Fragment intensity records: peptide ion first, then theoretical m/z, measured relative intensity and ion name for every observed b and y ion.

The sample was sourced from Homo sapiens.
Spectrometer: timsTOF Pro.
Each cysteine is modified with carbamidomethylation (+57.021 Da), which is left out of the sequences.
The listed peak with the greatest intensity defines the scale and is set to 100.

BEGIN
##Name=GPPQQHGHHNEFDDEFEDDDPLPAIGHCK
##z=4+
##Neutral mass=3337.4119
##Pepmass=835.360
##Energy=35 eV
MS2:
(252.1343;23) b3
(307.1435;32) y2
(391.7025;66) y7^2
(444.2024;17) y3
(448.2446;8) y8^2
(496.7709;31) y9^2
(501.2238;33) y4
(508.2514;23) b5
(545.7499;17) b10^2
(554.2844;27) y10^2
(610.2712;25) b11^2
(611.7979;16) y11^2
(614.3079;62) y5
(645.3104;13) b6
(669.3113;10) y12^2
(683.8054;23) b12^2
(685.3450;29) y6
(702.3318;16) b7
(741.3189;14) b13^2
(782.3978;100) y7
(798.8323;21) b14^2
(807.3669;20) y14^2
(839.3907;32) b8
(863.3536;41) b15^2
(895.4818;8) y8
(936.8879;17) b16^2
(976.4496;12) b9
(992.5346;19) y9
(1001.4092;8) b17^2
(1058.9226;47) b18^2
(1060.4493;26) y18^2
(1107.5615;8) y10
(1116.4362;31) b19^2
(1173.9496;37) b20^2
(1181.9921;25) y20^2
(1222.4760;16) b21^2
(1222.5885;12) y11
(1279.0179;17) b22^2
(1596.6575;9) b14
END

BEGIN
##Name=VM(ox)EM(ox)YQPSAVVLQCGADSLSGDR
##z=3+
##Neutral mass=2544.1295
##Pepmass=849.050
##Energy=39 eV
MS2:
(290.1459;29) y2
(347.1674;49) y3
(376.1537;31) b3
(434.1994;24) y4
(519.2195;85) y10^2
(523.1891;56) b4
(547.2834;46) y5
(583.2488;45) y11^2
(634.3155;97) y6
(639.7908;65) y12^2
(686.2524;48) b5
(689.3250;64) y13^2
(749.3424;82) y7
(814.3110;100) b6
(820.3795;12) y8
(877.4010;100) y9
(998.3958;12) b8
(1037.4316;58) y10
(1069.4329;49) b9
(1165.4902;44) y11
(1168.5013;37) b10
(1278.5743;34) y12
(1377.6427;38) y13
(1380.6538;52) b12
END

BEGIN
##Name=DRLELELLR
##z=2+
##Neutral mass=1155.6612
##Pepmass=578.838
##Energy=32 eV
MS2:
(288.2030;88) y2
(385.2194;43) b3
(401.2871;33) y3
(514.2620;43) b4
(530.3297;50) y4
(627.3461;57) b5
(643.4138;16) y5
(756.3887;100) b6
(772.4564;62) y6
(869.4727;23) b7
(885.5404;57) y7
(982.5568;57) b8
END

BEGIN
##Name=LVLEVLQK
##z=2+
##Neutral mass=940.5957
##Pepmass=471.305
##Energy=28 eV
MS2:
(275.1714;100) y2
(388.2554;62) y3
(455.2864;21) b4
(487.3239;32) y4
(616.3665;74) y5
(729.4505;72) y6
(828.5189;40) y7
END

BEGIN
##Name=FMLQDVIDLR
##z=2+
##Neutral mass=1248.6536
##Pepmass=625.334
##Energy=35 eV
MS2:
(279.1162;33) b2
(288.2030;59) y2
(392.2002;24) b3
(403.2299;57) y3
(516.3140;54) y4
(520.2588;29) b4
(615.3824;100) y5
(635.2858;20) b5
(730.4094;84) y6
(858.4680;42) y7
(971.5520;41) y8
(1102.5925;14) y9
END

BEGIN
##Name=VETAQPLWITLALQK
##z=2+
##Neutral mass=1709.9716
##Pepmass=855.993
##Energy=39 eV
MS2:
(229.1183;38) b2
(275.1714;33) y2
(330.1660;35) b3
(388.2554;17) y3
(401.2031;44) b4
(459.2926;37) y4
(529.2617;100) b5
(572.3766;49) y5
(626.3144;25) b6
(673.4243;51) y6
(739.3985;31) b7
(786.5084;50) y7
(925.4778;14) b8
(972.5877;66) y8
(1038.5619;19) b9
(1085.6718;30) y9
(1139.6095;15) b10
(1182.7245;59) y10
(1310.7831;4) y11
(1323.7307;32) b12
(1381.8202;9) y12
END

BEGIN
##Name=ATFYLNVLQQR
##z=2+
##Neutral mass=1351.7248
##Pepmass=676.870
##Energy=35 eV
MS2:
(303.1775;22) y2
(320.1605;23) b3
(431.2361;49) y3
(483.2238;28) b4
(544.3202;65) y4
(596.3079;17) b5
(643.3886;59) y5
(710.3508;26) b6
(757.4315;100) y6
(809.4192;18) b7
(870.5156;70) y7
(1033.5789;51) y8
(1180.6473;15) y9
END